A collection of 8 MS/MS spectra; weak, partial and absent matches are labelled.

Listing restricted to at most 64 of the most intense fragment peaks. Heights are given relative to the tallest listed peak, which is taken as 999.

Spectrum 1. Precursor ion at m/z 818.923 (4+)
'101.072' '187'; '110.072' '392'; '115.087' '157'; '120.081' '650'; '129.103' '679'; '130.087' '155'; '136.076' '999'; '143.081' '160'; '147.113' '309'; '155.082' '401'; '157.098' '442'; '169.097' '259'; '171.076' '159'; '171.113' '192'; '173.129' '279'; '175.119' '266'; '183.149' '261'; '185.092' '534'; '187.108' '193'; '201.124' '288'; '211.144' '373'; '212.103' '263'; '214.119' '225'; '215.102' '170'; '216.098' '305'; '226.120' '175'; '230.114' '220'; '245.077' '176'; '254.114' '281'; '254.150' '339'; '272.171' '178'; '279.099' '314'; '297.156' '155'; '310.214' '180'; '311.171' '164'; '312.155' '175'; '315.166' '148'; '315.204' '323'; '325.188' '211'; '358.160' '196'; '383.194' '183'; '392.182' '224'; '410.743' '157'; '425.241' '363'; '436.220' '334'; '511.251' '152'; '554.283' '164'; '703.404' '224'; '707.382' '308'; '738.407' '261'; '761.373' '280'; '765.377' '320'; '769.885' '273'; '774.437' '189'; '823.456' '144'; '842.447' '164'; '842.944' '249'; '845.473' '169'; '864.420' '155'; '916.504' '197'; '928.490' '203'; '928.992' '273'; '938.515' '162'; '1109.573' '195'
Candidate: unassigned
Measured neutral mass: 3271.663 Da

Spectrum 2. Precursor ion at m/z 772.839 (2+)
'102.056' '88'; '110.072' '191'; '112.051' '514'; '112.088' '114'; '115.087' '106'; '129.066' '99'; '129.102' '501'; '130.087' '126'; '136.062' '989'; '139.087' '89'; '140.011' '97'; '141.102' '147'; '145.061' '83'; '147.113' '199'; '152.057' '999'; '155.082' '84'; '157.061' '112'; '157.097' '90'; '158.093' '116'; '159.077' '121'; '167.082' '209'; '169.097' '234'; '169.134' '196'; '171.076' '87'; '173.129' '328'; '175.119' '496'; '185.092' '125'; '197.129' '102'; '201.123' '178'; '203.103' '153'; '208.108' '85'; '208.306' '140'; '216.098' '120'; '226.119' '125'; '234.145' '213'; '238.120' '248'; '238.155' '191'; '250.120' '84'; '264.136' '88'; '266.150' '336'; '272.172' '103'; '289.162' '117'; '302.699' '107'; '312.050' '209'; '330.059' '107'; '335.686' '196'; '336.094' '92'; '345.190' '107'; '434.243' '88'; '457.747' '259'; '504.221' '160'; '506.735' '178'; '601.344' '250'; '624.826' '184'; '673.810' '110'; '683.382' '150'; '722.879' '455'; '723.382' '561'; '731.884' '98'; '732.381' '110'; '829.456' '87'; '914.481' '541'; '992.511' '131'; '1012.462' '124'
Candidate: APS(ph)PVPFS(ph)PSKGGR with an M+1 precursor
Confidence in the match: 85%
Elemental formula: C62H100N18O24P2; Calculated monoisotopic mass: 1542.6633 Da; Intensity explained: 24%; Measured neutral mass: 1543.663 Da (M+1 peak)
Interpreted peaks: y1 +R (175.119), y3 +GG (289.162), y6 +PSK (601.344), y9 +PFS(ph) (1012.462), y9++ (506.735), b2 +AP (169.097), b3 +S(ph) (336.094), y1-NH3 (158.093), y7-H3PO4++ (335.686), y9-H3PO4 (914.481), y9-H3PO4++ (457.747), b3-H3PO4 (238.120), b5-H3PO4 (434.243), a2 (141.102), imm(R-NH3) (112.088)

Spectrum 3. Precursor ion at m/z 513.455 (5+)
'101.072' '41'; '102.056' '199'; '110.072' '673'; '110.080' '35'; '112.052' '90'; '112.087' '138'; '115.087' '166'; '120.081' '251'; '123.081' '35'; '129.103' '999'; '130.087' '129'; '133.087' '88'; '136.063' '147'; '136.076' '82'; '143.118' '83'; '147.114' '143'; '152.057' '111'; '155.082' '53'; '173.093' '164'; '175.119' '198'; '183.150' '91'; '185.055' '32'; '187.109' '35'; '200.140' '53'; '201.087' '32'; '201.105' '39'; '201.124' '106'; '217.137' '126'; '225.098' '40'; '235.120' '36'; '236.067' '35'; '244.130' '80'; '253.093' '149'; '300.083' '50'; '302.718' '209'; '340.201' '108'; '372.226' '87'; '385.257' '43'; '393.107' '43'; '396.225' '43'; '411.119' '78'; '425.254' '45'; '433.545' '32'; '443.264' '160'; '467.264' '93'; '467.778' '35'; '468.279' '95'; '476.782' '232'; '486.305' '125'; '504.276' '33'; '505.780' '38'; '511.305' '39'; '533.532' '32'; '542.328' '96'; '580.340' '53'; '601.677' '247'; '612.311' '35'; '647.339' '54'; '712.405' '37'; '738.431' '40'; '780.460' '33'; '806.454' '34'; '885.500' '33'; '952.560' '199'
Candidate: AKTAAVAES(ph)DDEDVKPGPSKPNKK with an M+1 precursor
Confidence in the match: 90%
Elemental formula: C105H177N30O42P; Calculated monoisotopic mass: 2561.2374 Da; Intensity explained: 37%; Measured neutral mass: 2562.239 Da (M+1 peak)
Interpreted peaks: y1 +K (147.114), y4 +PNK (486.305), y9 (952.560), y9++ (476.782), y13++ (712.405), b2 +AK (200.140), b4 +TA (372.226), b5 +A (443.264), b6 +V (542.328), y1-H2O (129.103), y1-NH3 (130.087), y7-H2O (780.460), y9-H2O++ (467.778), b5-H2O (425.254), imm(E) (102.056), y9-H2O++ isotope (468.279)

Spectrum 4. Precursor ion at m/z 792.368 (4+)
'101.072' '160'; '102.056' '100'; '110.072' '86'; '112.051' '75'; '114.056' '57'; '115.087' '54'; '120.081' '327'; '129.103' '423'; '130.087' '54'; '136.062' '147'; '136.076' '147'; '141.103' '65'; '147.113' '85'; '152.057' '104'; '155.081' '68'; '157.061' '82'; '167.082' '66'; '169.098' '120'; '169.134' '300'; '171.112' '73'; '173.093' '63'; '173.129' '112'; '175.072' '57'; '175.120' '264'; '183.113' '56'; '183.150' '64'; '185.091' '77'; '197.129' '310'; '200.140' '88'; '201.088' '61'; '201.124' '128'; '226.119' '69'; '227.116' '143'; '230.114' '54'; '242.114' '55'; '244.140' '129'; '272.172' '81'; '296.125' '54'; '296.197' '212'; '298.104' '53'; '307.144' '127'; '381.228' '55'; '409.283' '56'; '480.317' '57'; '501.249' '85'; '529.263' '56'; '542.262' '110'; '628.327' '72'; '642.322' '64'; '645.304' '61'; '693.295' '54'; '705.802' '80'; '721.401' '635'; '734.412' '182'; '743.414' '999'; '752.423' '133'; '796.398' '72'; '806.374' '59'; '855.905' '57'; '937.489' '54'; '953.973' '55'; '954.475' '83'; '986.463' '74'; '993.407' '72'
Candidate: AKAEEVQGSATAPVVLASS(ph)PAKNADEEQC(cam)K with an M+1 precursor
Confidence in the match: 25%
Close rivals: AKAEEVQ(deam)GSATAPVVLAS(ph)SPAKNADEEQC(cam)K, probability 20%; AKAEEVQGS(ph)ATAPVVLASSPAKNADEEQC(cam)K with an M+1 precursor, probability 10%; AKAEEVQGSAT(ph)APVVLASSPAKNADEEQC(cam)K with an M+1 precursor, probability 10%
Measured neutral mass: 3165.443 Da (M+1 peak)
Interpreted peaks (first sequence): y1 +K (147.113), y2 +C(cam) (307.144), y5 +EEQ (693.295), y8 +NAD (993.407), y11++ +PAK (645.304), b2 +AK (200.140), b5 +AEE (529.263), b6 +V (628.327), y1-H2O (129.103), y1-NH3 (130.087), b2-NH3 (183.113), b8-NH3 (796.398), imm(Q) (101.072), imm(E) (102.056)

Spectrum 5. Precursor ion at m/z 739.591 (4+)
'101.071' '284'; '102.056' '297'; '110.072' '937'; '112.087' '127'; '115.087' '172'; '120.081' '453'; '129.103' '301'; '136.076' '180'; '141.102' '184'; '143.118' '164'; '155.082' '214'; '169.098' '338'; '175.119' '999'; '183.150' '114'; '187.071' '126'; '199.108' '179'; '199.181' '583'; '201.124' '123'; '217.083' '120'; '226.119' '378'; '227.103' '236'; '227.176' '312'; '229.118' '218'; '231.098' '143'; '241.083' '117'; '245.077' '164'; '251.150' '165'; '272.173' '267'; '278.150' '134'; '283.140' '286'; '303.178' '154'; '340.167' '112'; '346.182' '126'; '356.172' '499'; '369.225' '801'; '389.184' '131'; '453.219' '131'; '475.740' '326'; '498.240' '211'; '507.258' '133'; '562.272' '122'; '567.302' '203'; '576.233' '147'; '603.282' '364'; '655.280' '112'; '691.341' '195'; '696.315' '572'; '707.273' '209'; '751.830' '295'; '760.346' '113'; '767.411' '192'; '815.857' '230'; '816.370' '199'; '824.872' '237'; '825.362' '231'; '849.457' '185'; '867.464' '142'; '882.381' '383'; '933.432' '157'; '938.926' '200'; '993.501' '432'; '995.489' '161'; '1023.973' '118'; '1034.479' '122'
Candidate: LLTEAGPQGLLDEQGEAS(ph)DFEDRIDR with an M+1 precursor
Confidence in the match: 90%
Elemental formula: C121H193N34O50P; Calculated monoisotopic mass: 2953.3342 Da; Intensity explained: 40%; Measured neutral mass: 2954.335 Da (M+1 peak)
Interpreted peaks: y1 +R (175.119), y7++ (475.740), b2 +LL (227.176), b9 (867.464), y7-NH3 (933.432), y10-H3PO4++ (603.282), y12-H3PO4++ (696.315), y13-H3PO4++ (760.346), y14-H3PO4++ (824.872), y15-H3PO4++ (882.381), y16-H3PO4++ (938.926), y18-H3PO4++ (1023.973), b9-H2O (849.457), a2 (199.181), int AGP (226.119), int GPQ (283.140), imm(Q) (101.071), imm(E) (102.056), imm(R-NH3) (112.087), imm(F) (120.081)

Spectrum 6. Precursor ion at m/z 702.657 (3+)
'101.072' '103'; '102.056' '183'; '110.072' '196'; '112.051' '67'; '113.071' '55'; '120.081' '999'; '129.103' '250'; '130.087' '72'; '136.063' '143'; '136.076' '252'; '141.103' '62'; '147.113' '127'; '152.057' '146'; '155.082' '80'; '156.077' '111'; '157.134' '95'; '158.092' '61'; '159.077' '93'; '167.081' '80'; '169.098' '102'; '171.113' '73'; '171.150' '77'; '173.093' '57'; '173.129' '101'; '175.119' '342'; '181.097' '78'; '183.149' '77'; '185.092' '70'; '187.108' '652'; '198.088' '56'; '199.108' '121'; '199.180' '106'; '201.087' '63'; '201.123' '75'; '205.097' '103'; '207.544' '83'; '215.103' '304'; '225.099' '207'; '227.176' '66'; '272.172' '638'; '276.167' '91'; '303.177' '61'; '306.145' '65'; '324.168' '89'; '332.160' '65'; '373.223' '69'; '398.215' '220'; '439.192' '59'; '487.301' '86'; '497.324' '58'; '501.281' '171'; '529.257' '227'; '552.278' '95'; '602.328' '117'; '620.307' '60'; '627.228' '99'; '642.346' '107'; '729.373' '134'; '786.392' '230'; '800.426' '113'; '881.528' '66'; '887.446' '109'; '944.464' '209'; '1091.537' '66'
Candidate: SHVDLLAEDSGT(ph)PTTPTGAR with an M+1 precursor
Confidence in the match: 75%
Close rivals: SHVDLLAEDS(ph)GTPTTPTGAR with an M+1 precursor, probability 15%
Measured neutral mass: 2104.949 Da (M+1 peak)
Interpreted peaks (first sequence): y1 +R (175.119), y3 +GA (303.177), y5 +PT (501.281), y6 +T (602.328), y8 +PT (800.426), b2 +SH (225.099), b3 +V (324.168), b4 +D (439.192), b5 +L (552.278), y1-NH3 (158.092), imm(E) (102.056), imm(H) (110.072)

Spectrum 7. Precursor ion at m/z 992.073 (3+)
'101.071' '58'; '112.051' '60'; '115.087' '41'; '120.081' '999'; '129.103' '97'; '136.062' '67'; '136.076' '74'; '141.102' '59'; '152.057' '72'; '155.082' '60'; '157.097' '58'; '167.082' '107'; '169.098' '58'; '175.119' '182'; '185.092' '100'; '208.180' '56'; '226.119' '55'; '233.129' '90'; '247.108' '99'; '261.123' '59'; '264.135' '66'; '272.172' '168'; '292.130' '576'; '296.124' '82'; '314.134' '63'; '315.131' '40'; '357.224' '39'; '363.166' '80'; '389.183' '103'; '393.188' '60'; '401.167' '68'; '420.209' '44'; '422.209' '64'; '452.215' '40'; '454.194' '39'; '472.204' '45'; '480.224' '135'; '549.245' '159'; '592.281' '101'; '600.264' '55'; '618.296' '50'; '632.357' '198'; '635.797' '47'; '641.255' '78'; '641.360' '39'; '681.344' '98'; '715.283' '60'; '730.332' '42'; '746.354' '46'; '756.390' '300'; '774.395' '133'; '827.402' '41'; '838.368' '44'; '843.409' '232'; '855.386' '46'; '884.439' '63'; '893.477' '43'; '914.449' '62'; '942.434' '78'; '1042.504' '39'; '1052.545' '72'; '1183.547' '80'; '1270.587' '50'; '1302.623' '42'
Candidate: SGFAPSESAQDASSALS(ph)PDQSPKS(ph)SSMR with an M+2 precursor
Confidence in the match: 35%
Close rivals: SGFAPSESAQDASSALSPDQS(ph)PKS(ph)SSMR with an M+2 precursor, probability 30%
Measured neutral mass: 2973.197 Da (M+2 peak)
Interpreted peaks (first sequence): y1 +R (175.119), y3 +SM (393.188), y4 +S (480.224), b3 +SGF (292.130), b4 +A (363.166), y5-H3PO4 (549.245), y7-H3PO4 (774.395), a3 (264.135), int PSE-H2O (296.124), int PSE (314.134), int AQD (315.131), int PSES (401.167), int PSESA (472.204), int PSESAQ (600.264), imm(Q) (101.071), imm(F) (120.081)

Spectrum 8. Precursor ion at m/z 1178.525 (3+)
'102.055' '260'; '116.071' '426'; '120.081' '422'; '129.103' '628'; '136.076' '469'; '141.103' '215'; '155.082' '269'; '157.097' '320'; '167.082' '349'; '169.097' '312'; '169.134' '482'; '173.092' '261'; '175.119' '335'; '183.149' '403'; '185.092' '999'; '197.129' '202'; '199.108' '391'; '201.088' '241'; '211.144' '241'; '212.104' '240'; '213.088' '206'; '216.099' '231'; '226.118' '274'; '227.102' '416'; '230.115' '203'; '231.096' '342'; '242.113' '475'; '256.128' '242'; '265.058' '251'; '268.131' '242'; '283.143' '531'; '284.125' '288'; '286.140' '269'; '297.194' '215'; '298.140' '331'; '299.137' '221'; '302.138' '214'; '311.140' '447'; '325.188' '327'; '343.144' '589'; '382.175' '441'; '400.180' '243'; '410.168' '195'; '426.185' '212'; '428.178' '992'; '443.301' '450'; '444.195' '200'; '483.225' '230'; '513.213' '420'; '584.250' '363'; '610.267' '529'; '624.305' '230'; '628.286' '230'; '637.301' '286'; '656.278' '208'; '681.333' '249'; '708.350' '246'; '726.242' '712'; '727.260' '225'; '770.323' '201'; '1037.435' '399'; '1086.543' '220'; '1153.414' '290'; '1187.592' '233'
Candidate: YFATTAAAQATGPLM(ox)GAATEAGNPVPSGGEPMNTS(ph)P with an M+2 precursor
Confidence in the match: 90%
Elemental formula: C147H228N39O56PS2; Calculated monoisotopic mass: 3530.5371 Da; Intensity explained: 45%; Measured neutral mass: 3532.553 Da (M+2 peak)
Interpreted peaks: y1 +P (116.071), y6 (726.242), y11 (1153.414), b2 +YF (311.140), b3 +A (382.175), b4 +T (483.225), y2-H3PO4 (185.092), y2-H2O (265.058), y3-H3PO4 (286.140), y4-H3PO4 (400.180), y6-H3PO4 (628.286), b6-H2O (637.301), a2 (283.143), int ATG-H2O (212.104), int ATG (230.115), int PSG (242.113), int TGP (256.128), int GEP (284.125), int PSGG (299.137), int PMN (343.144), int PSGGE (428.178), imm(E) (102.055), imm(F) (120.081), imm(Y) (136.076)

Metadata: The sample derives from Neurospora crassa. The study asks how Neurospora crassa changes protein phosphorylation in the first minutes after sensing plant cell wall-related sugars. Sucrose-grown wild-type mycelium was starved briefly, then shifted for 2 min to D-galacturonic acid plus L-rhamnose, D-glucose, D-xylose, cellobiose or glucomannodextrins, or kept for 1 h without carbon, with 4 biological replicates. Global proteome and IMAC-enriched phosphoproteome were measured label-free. enzyme=trypsin. MS/MS acquired on Q Exactive.